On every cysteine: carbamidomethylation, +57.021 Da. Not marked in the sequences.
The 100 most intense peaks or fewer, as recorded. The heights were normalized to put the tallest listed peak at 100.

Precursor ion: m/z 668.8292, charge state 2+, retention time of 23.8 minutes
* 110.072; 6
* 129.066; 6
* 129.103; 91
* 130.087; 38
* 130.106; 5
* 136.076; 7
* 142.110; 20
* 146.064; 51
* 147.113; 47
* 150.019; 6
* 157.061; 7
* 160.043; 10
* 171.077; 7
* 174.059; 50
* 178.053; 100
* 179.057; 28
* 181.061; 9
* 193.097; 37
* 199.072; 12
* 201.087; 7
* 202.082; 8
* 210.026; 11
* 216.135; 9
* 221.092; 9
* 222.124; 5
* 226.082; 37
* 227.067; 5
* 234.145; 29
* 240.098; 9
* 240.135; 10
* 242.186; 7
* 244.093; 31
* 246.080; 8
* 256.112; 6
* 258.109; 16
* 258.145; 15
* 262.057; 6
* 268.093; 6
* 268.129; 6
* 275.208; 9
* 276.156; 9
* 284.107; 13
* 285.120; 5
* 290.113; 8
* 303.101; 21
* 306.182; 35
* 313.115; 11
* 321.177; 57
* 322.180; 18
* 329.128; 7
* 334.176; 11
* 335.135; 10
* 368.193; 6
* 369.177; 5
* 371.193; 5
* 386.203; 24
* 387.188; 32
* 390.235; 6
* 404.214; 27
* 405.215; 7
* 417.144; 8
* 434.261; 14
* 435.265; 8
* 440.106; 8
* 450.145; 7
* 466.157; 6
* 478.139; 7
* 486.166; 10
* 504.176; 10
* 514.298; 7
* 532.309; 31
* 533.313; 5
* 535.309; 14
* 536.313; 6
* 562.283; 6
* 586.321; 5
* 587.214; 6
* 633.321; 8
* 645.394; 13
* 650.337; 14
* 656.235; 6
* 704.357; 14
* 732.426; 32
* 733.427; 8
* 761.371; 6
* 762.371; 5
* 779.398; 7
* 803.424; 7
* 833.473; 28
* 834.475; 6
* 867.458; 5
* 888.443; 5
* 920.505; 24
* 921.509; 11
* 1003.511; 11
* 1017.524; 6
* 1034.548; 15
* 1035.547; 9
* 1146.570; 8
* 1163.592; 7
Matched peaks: 147.113 (y1) | 276.156 (y2) | 404.214 (y3) | 532.309 (y4) | 645.394 (y5) | 732.426 (y6) | 833.473 (y7) | 920.505 (y8) | 1034.548 (y9) | 1163.592 (y10) | 174.059 (b1) | 303.101 (b2) | 417.144 (b3) | 504.176 (b4) | 129.103 (y1-18) | 130.087 (y1-17) | 258.145 (y2-18) | 386.203 (y3-18) | 387.188 (y3-17) | 514.298 (y4-18) | 1017.524 (y9-17) | 1146.570 (y10-17) | 486.166 (b4-18) | 587.214 (b5-18) | 146.064 (a1) | 130.106 (y1-18 13C) | 405.215 (y3 13C) | 533.313 (y4 13C) | 733.427 (y6 13C) | 834.475 (y7 13C) | 921.509 (y8 13C) | 1035.547 (y9 13C)
Candidate sequences:
- (+42.01)-MENSTSLKQEK (almost certain, 99%)
Mods: acetylation on the N-terminus
Molecular formula: C54H93N15O22S
Error: +7.3 ppm
Matched intensity: 44%
Backbone bonds with an ion: 10 of 10
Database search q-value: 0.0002
Protein: Radial spoke head protein 4 homolog A (Rsph4a, Q8BYM7)
Position in protein: 1-11
Taxon: Mus musculus
Residues the ladder does not order: none

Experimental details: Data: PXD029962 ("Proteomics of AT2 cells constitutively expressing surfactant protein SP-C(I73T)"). The biological material was derived from Mus musculus. AT2 cells isolated, proteins extracted by MPLEx, reduced, alkylated, trypsin digested, C18 desalted; nanoLC (70 cm C18) on Q Exactive HF-X, data-dependent HCD, label-free. Sample conditions: strain: C57BL/6J; material: isolated lung alveolar type 2 cells; genotype: Sftpc I73T knock-in (I73T/CreERT). The digestion used trypsin. Frag. method: HCD.